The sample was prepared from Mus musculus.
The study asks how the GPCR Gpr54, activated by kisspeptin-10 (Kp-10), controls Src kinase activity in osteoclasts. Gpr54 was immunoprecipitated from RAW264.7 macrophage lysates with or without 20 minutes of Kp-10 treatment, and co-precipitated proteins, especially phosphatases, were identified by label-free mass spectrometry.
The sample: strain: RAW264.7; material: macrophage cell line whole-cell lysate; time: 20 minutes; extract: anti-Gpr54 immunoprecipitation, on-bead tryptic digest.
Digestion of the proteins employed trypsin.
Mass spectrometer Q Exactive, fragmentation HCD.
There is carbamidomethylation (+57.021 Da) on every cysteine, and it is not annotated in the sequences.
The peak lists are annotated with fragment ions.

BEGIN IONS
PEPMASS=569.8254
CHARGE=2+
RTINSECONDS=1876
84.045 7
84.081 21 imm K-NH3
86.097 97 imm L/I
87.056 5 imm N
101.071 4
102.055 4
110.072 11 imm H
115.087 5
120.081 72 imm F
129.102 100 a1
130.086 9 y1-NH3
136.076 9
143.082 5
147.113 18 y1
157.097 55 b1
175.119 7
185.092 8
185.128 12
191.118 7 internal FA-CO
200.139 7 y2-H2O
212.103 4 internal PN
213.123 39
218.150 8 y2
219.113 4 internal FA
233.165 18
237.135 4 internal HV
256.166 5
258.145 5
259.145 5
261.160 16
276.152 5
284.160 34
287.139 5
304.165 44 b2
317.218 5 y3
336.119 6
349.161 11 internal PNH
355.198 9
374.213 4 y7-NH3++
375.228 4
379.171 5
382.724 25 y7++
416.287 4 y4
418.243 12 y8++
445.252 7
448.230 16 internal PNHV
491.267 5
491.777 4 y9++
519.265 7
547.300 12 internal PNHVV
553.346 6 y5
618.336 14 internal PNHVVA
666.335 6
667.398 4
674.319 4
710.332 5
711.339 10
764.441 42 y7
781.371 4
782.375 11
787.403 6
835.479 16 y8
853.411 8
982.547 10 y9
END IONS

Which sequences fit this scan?
(carb)-IFAPNHVVAK
Certainty: 0.85

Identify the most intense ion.
The identity of the m/z 129.102 peak is a1: the first residue (I), charge 1+, minus CO.